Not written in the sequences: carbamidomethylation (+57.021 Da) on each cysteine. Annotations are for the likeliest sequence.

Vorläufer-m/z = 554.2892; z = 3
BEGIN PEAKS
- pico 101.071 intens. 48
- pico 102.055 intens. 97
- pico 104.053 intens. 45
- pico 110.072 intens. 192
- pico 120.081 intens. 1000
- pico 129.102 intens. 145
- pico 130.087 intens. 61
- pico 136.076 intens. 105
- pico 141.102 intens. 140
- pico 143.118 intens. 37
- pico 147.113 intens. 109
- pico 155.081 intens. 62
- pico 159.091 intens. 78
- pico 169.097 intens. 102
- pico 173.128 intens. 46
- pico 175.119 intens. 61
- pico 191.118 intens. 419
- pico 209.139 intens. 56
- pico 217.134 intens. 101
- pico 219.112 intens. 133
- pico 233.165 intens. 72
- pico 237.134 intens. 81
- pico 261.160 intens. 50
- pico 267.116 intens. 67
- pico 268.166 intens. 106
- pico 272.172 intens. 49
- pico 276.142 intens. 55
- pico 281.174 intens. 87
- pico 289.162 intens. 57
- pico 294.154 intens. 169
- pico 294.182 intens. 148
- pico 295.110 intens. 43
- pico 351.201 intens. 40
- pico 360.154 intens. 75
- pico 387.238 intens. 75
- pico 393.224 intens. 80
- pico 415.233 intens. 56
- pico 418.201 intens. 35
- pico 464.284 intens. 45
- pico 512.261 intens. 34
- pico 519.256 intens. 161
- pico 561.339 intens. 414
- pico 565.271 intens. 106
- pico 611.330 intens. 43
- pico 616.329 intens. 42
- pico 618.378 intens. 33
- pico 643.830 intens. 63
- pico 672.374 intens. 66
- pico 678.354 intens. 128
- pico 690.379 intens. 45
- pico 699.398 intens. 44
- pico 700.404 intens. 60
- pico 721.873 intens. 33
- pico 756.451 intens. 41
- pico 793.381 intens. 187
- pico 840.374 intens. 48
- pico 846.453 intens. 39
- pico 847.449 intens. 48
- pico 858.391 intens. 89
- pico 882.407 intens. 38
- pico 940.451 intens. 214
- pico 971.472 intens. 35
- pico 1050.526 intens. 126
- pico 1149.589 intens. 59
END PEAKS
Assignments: 120.081 immonium F | 191.118 a2 | 561.339 y5 | 110.072 immonium H | 294.154 int. GVH | 294.182 y2 | 129.102 y1-H2O | 219.112 b2 | 1050.526 y9 | 147.113 y1 | 268.166 int. PGL | 102.055 immonium E | 858.391 b8 | 281.174 y5++ | 237.134 int. VH | 393.224 y7-H2O++ | 233.165 int. LF-CO | 672.374 y6-H2O | 643.830 y11++ | 155.081 int. PG | 130.087 y1-NH3 | 1149.589 y10 | 209.139 int. VH-CO | 415.233 int. PGLF | 261.160 int. LF | 840.374 b8-H2O | 690.379 y6 | 464.284 y4 | 611.330 b6 | 971.472 b9 | 512.261 b5 | 721.873 y13++
Match: AFGVHVSCIEPGLFK
Confidence: 99%
Mods: only the fixed ones
Formula: C77H117N19O20S
Monoisotopic mass: 1659.8443 Da
Matched intensity: 64%
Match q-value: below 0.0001
Protein's organism: Homo sapiens

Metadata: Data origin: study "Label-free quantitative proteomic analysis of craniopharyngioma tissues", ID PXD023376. The biological source of the sample is Homo sapiens. The sample: material: tumor tissue; clinical group: papillary craniopharyngioma. The digesting enzyme was trypsin. Fragmentation by HCD; spectra measured on Q Exactive Plus.